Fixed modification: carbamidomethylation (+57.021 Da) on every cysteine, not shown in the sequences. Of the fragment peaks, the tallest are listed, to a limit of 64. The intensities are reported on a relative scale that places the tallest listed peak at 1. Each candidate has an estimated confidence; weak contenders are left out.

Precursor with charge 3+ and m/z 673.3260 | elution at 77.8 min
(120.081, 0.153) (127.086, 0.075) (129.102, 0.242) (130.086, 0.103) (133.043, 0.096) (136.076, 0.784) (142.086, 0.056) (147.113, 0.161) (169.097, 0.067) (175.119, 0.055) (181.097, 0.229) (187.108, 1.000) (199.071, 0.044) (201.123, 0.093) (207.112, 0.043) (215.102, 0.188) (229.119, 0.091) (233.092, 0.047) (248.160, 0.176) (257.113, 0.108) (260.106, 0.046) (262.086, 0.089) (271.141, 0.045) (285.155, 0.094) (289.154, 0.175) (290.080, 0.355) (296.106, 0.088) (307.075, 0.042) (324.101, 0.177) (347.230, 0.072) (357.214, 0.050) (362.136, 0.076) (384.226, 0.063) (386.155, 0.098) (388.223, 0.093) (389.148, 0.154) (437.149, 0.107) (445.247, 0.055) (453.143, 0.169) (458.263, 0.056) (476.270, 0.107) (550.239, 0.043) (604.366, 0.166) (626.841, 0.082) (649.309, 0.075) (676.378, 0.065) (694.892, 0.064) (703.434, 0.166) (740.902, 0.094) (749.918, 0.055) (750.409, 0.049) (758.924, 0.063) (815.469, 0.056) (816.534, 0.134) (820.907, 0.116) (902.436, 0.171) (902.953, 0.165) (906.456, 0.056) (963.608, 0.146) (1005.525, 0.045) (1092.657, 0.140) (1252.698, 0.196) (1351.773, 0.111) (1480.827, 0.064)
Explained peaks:
mz,ion
147.113,y1+ +K
248.160,y2+ +T
347.230,y3+ +V
476.270,y4+ +E
604.366,y5+ +K
703.434,y6+ +V
626.841,y10++
676.378,y11++ +V
820.907,y13++ +CE
902.436,y14++ +Y
215.102,b2+ +DV
129.102,y1-H2O+
130.086,y1-NH3+
458.263,y4-H2O+
187.108,a2+
201.123,internal VT
229.119,internal EV
260.106,internal VC
262.086,internal CE-CO
290.080,internal CE
296.106,internal YC-CO
324.101,internal YC
357.214,internal VKE
389.148,internal CEV
437.149,internal CEF
453.143,internal YCE
120.081,imm. F
133.043,imm. C(cam)
136.076,imm. Y
Sequence: DVYCEVCEFLVKEVTK (0.99)
PTMs: only the fixed ones | Elemental formula: C89H140N20O29S2 | Precursor mass error: +1.2 ppm | Explained intensity: 64% | Protein: Prosaposin (PSAP, P07602) | Residues: 312-327 | Measured neutral mass: 2016.956 Da

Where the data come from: Source species: Homo sapiens. Sample details: clinical group: histologically normal; time: fetal; material: gut; extract: basic reversed-phase peptide fractionation; method: basic reversed-phase fractionation, LTQ Orbitrap Elite; fraction: 17. Fragmentation | HCD.